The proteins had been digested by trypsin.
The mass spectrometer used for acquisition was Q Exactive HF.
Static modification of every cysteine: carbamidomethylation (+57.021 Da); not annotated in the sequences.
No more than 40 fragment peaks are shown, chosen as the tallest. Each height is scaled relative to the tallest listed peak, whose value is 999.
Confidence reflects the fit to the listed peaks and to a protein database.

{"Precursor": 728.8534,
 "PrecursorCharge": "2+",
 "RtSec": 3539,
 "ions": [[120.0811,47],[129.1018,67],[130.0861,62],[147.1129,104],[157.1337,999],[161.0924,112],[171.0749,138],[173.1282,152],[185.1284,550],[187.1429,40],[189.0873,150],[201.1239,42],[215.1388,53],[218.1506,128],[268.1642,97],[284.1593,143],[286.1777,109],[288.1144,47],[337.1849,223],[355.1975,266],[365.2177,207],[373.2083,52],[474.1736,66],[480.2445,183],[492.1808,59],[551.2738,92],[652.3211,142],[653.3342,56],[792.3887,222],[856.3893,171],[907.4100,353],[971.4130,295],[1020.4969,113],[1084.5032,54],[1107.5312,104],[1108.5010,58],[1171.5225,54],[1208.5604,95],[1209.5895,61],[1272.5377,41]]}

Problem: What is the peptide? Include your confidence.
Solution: AITSIDGM(ox)TADFAK - firm, 99%

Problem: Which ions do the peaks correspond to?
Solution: immonium F = 120.0811, y1-H2O = 129.1018, y1-NH3 = 130.0861, y1 = 147.1129, a2 = 157.1337, int TS-CO = 161.0924, int TS-H2O = 171.0749, b2 = 185.1284, int IT-CO = 187.1429, int TS = 189.0873, y2-NH3 = 201.1239, int IT = 215.1388, y2 = 218.1506, b3-H2O = 268.1642, b3 = 286.1777, b4-H2O = 355.1975, y3 = 365.2177, b4 = 373.2083, y4 = 480.2445, y5 = 551.2738, y6 = 652.3211, y8-CH4SO = 792.3887, y8 = 856.3893, y9-CH4SO = 907.4100, y9 = 971.4130, y10-CH4SO = 1020.4969, y10 = 1084.5032, y11-CH4SO = 1107.5312, y11 = 1171.5225